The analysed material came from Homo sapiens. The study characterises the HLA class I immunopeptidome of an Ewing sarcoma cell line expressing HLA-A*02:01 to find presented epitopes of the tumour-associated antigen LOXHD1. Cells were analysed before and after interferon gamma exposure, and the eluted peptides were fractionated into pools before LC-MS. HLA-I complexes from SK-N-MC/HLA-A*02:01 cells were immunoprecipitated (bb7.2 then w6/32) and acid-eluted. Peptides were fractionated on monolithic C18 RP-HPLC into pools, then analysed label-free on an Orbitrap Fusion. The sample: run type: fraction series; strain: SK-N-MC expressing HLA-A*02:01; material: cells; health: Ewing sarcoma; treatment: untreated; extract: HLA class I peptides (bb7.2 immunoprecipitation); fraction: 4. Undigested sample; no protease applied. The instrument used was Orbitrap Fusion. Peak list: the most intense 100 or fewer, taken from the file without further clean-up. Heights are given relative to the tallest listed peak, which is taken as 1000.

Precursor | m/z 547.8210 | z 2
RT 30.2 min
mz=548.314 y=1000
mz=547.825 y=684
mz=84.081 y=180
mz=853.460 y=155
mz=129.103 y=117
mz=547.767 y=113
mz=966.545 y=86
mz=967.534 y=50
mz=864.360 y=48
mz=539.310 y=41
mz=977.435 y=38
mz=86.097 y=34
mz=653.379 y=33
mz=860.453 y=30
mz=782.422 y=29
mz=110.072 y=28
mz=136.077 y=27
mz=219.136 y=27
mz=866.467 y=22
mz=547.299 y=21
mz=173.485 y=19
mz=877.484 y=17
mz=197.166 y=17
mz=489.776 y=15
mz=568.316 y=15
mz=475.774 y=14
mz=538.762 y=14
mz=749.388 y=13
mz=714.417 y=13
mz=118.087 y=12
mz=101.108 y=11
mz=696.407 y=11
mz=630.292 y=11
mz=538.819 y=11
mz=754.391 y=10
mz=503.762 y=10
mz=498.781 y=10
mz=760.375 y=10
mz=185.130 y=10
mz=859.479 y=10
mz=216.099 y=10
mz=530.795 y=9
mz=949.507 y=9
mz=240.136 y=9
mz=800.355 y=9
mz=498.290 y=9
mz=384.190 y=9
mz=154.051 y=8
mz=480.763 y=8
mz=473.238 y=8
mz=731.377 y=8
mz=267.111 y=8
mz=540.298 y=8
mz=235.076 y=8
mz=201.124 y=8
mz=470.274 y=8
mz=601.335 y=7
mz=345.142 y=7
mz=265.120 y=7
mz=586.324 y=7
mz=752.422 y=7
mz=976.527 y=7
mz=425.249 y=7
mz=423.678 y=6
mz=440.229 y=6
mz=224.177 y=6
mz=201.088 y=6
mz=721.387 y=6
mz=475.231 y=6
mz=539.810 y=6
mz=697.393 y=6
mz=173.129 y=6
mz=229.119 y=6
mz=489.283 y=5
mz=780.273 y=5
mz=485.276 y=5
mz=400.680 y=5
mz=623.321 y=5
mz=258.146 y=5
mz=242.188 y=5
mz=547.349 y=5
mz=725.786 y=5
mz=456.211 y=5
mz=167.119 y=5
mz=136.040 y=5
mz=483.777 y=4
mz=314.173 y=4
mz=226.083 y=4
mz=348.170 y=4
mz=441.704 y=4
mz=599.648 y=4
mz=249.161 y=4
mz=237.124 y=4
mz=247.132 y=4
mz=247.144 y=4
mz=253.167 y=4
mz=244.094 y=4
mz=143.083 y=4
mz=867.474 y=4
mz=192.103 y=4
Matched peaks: 118.09 -> y1 | 247.13 -> y2 | 384.19 -> y3 | 540.30 -> y4 | 653.38 -> y5 | 782.42 -> y6 | 853.46 -> y7 | 966.55 -> y8 | 483.78 -> y8++ | 242.19 -> b2 | 489.28 -> b8++ | 229.12 -> y2-H2O | 224.18 -> b2-H2O | 425.25 -> b4-NH3 | 101.11 -> a1 | 538.82 -> prec-H2O++ | 539.31 -> prec-NH3++ | 547.83 -> prec++ | 314.17 -> int LAE | 470.27 -> int AEIR | 84.08 -> immonium K-NH3 | 86.10 -> immonium L/I | 110.07 -> immonium H | 539.81 -> prec-NH3++ M+1
Suggested sequence: KLAEIRHEV
Estimated probability: 99%
Molecular formula: C48H83N15O14 | Mass error: +2.8 ppm | Share of listed intensity explained: 41% | Bond coverage: 8 of 8 | Observed mass: 1093.627 Da | Residues whose order the peaks leave open: none